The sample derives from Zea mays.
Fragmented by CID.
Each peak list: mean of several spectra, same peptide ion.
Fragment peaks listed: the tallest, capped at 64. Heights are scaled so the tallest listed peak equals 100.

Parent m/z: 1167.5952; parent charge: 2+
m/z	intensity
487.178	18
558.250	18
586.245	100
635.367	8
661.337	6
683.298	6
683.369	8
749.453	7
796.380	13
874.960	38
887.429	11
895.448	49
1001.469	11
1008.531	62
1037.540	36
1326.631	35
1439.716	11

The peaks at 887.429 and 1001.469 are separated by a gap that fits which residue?
A difference of 114.040 is observed; it matches asparagine (N), residue mass 114.043.

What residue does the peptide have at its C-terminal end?
R, that is, arginine.

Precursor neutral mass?
(m/z − 1.00728) × 2 = 2333.176 Da.

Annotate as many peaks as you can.
661.337	y6
887.429	y8
1001.469	y9
1326.631	y12
1439.716	y13
874.960	y16^2
1037.540	y19^2
487.178	b4
586.245	b5
683.298	b6
796.380	b7
895.448	b8
1008.531	b9
558.250	a5
635.367	int(PEVPLV)

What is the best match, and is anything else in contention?
- MEPEVPLVIPEVNPEAMANVR, confident, 99%